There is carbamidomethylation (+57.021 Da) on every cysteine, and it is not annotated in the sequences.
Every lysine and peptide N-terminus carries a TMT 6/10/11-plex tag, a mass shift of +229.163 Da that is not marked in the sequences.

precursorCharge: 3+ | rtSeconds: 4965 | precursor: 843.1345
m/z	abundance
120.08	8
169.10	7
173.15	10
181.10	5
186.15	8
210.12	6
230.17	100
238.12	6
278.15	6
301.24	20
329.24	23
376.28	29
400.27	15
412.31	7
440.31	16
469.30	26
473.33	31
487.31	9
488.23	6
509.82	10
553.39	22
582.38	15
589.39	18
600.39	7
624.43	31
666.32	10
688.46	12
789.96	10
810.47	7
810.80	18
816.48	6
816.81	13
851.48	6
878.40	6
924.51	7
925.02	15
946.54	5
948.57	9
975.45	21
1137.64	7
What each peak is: cleaved tag 230.17, y1 376.28, b3-H3PO4 469.30, b1 329.24, a1 301.24, y4 589.39, p-H3PO4 3+ isotope 810.80, b2 400.27, b4-H3PO4 582.38, y13 2+ isotope 925.02, y5 688.46, y10 2+ 789.96, immonium F 120.08, p-H3PO4 3+ 810.47, y13 2+ 924.51, b7-H3PO4 851.48, y7 946.54
Plausible peptides:
* VAS[Phospho]LPGDFKQEEVGGVK, probability 99%
Calculated monoisotopic mass: 2526.3703 Da
Explained intensity: 57%
Bond coverage: 8 of 16
Source protein: Retinoic acid-induced protein 1 (RAI1, Q7Z5J4)
Location: 803-819
Species: Homo sapiens
Measured neutral mass: 2526.382 Da

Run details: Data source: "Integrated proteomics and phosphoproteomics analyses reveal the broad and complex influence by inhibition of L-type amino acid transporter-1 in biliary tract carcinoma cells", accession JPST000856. Biological source: Homo sapiens. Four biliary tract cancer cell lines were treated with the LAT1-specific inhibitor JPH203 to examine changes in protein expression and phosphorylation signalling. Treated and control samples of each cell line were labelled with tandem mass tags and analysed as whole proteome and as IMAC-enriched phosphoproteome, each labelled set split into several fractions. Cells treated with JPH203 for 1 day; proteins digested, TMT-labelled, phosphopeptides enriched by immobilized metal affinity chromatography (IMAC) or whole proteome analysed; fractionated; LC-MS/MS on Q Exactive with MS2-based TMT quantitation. Proteolysis was carried out with trypsin. The spectra were recorded on Q Exactive.